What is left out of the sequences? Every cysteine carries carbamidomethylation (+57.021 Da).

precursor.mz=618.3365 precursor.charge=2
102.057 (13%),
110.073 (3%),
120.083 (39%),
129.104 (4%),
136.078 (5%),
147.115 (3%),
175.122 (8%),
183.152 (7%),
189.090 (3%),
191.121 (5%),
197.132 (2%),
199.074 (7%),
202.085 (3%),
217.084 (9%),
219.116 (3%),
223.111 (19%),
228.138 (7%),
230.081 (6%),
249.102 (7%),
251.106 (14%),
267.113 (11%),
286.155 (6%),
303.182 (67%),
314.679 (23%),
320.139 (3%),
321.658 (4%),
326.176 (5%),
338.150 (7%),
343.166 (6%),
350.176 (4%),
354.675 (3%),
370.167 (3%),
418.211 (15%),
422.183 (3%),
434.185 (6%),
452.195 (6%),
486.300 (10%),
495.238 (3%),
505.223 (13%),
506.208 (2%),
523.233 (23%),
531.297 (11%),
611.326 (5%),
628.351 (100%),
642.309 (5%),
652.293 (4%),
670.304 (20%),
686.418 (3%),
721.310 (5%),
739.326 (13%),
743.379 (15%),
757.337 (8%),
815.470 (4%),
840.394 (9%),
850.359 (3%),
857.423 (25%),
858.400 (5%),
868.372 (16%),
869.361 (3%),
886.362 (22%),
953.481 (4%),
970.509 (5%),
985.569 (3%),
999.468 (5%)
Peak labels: 147.12 y1+ +K, 486.30 y4+ +PIE, 686.42 y6+ +SL, 815.47 y7+ +E, 985.57 y9+ +VA, 251.11 b2+ +SY, 350.18 b3+ +V, 129.10 y1-H2O+, 223.11 a2+, 102.06 imm E, 136.08 imm Y
Best hit: SYVAESLPIEK [strong, 90%]
Mods: none
Chemical formula: C56H90N12O19
Calculated mass: 1234.6445 Da
Error: +11.3 ppm
Cleavages seen: 6 of 10
Probably mixed in: EHANAFSELNDPIDQR (3+, m/z 619.30): 175.12 y1+, 267.11 b2+, 303.18 y2+, 338.15 b3+, 418.21 y3+, 452.20 b4+, 523.23 b5+, 531.30 y4+, 628.35 y5+, 670.30 b6+, 743.38 y6+, 757.34 b7+, 857.42 y7+, 970.51 y8+, 999.47 b9+

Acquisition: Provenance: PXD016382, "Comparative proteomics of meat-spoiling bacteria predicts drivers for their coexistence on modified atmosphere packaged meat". Sample details: material: bacterial cells; medium: meat simulation medium; time: exponential growth phase. Digestion enzyme: trypsin. Which instrument and fragmentation? Q Exactive HF-X and HCD.